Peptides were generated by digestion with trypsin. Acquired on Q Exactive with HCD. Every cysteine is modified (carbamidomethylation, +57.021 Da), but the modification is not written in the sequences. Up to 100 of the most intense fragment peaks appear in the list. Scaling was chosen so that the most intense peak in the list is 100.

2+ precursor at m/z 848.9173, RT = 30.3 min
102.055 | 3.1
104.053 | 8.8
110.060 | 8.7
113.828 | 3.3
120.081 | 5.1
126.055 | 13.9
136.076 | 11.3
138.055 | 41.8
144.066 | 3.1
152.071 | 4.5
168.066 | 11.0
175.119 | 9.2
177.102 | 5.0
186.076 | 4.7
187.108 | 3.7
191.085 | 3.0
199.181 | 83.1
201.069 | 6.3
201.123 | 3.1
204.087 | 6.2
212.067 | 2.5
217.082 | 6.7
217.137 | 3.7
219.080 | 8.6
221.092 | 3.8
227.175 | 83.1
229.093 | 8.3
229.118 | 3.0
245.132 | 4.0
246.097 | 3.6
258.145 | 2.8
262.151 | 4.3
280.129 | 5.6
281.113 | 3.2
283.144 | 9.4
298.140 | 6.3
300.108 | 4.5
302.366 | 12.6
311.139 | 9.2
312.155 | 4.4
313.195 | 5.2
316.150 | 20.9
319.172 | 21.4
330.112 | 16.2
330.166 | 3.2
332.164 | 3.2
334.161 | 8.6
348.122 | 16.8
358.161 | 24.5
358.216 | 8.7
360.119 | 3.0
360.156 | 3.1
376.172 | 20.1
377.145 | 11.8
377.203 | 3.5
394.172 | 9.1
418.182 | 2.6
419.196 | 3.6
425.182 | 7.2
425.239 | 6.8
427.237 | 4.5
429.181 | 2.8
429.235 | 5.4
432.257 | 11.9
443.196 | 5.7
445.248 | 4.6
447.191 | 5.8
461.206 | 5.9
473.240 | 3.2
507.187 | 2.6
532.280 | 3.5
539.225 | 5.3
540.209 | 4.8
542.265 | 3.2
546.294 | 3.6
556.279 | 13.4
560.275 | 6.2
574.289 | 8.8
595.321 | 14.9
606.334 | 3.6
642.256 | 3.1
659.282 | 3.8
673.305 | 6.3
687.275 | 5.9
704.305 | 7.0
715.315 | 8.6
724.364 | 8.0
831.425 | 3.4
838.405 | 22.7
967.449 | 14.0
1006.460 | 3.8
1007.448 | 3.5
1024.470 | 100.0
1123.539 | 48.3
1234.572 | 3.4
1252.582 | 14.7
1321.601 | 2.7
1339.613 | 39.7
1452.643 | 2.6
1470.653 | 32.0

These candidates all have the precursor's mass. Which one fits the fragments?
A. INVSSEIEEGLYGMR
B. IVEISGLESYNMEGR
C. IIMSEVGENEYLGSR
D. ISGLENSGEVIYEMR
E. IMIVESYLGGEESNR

IIMSEVGENEYLGSR (C).

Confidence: 99%
Fragment annotation: 175.119 = y1, 262.151 = y2, 319.172 = y3, 432.257 = y4, 595.321 = y5, 724.364 = y6, 838.405 = y7, 967.449 = y8, 1024.470 = y9, 1123.539 = y10, 1252.582 = y11, 1339.613 = y12, 1470.653 = y13, 227.175 = b2, 358.216 = b3, 445.248 = b4, 574.289 = b5, 1006.460 = y9-18, 1007.448 = y9-17, 1234.572 = y11-18, 1321.601 = y12-18, 1452.643 = y13-18, 427.237 = b4-18, 556.279 = b5-18, 199.181 = a2, 546.294 = a5, 191.085 = int(MS-28), 201.069 = int(MS-18), 201.123 = int(EV-28), 217.082 = int(SE), 217.137 = int(IM-28), 219.080 = int(MS), 229.118 = int(EV), 245.132 = int(IM), 258.145 = int(LGS), 298.140 = int(SEV-18), 316.150 = int(SEV), 330.112 = int(MSE-18), 332.164 = int(IMS), 348.122 = int(MSE), 447.191 = int(MSEV), 461.206 = int(IMSE), 102.055 = immonium E, 104.053 = immonium M, 136.076 = immonium Y